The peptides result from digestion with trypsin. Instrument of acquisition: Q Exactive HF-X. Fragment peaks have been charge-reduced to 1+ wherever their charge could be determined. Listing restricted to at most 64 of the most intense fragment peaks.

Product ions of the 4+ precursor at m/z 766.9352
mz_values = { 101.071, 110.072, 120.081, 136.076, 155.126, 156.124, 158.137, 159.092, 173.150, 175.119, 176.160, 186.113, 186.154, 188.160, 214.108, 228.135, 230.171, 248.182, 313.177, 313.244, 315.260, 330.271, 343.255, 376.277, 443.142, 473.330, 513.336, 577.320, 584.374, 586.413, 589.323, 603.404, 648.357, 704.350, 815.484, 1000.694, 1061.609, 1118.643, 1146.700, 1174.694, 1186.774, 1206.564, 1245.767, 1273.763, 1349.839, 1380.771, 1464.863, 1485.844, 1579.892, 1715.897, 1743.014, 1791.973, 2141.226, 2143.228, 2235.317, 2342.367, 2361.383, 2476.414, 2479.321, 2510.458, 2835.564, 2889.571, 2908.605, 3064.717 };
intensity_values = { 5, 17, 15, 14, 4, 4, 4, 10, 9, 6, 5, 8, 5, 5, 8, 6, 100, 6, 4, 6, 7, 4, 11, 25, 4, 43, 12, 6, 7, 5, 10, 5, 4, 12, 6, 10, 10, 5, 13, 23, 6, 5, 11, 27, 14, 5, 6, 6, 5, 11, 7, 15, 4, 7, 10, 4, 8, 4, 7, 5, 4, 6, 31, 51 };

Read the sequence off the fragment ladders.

Charge 4+ and m/z 766.9352 put the neutral mass of the precursor at 3063.712 Da.

y ladder, read from the C-terminal end, beginning with water plus a proton (19.018):
y1 376.277: +357.259 = K(+229.16)
y2 473.330: +97.053 = P
y3 586.413: +113.083 = L/I
y5 1000.694: +414.281 = a mass that would fit G + K(+229.16)
y6 1186.774: +186.080 = W
y7 1349.839: +163.065 = Y
y8 1464.863: +115.024 = D
y9 1579.892: +115.029 = D
y11 1791.973: +212.081 = a mass that would fit D + P
y? 2361.383: +569.410 = residues left unassigned
y? 2476.414: +115.031 = D
The last y ion falls 588.30 short of MH+, which corresponds to residues left unassigned

b ions read from the N-terminal end; the starting point is a proton (1.007):
b1 343.255: +342.248 = L/I with the terminal +229.16
b3 589.323: +246.068 = a mass that would fit D + M
b4 704.350: +115.027 = D
b5 1061.609: +357.259 = K(+229.16)
b6 1174.694: +113.085 = L/I
b7 1273.763: +99.069 = V
b9 1485.844: +212.081 = a mass that would fit D + P
b11 1715.897: +230.053 = perhaps D + D
b? 2479.321: +763.424 = residues left unassigned
From the final b ion to the whole peptide (MH+ minus water): 567.39 = residues left unassigned

Putting the steps together: (tmt)-L{246.068}DK(tmt)LV{212.081}DDYW{414.281}LPK(tmt). This is not a full sequence. L stands for leucine or isoleucine, which have the same mass.

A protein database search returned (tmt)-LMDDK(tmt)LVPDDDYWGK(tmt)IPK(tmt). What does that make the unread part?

MD accounts for the 246.068 gap (calc. 246.067).
PD accounts for the 212.081 gap (calc. 212.080).
GK(tmt) accounts for the 414.281 gap (calc. 414.279).
The whole peptide comes to 3063.713 Da, against 3063.712 measured.

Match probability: 99%
What each peak is: whole tag = 230.171; p = 3064.717; y2 = 473.330; b7 = 1273.763; y1 = 376.277; b6 = 1174.694; y11 = 1791.973; y7 = 1349.839; Y immonium = 136.076; a6 = 1146.700; b4 = 704.350; b11 = 1715.897; a7 = 1245.767; b1 = 343.255; b3 = 589.323; b5 = 1061.609; y5 = 1000.694; W immonium = 159.092; y14 = 2361.383; b15 = 2479.321; a1 = 315.260; y6 = 1186.774; y8 = 1464.863; b9 = 1485.844; y3 = 586.413; y9 = 1579.892; y15 = 2476.414; PDDD internal = 443.142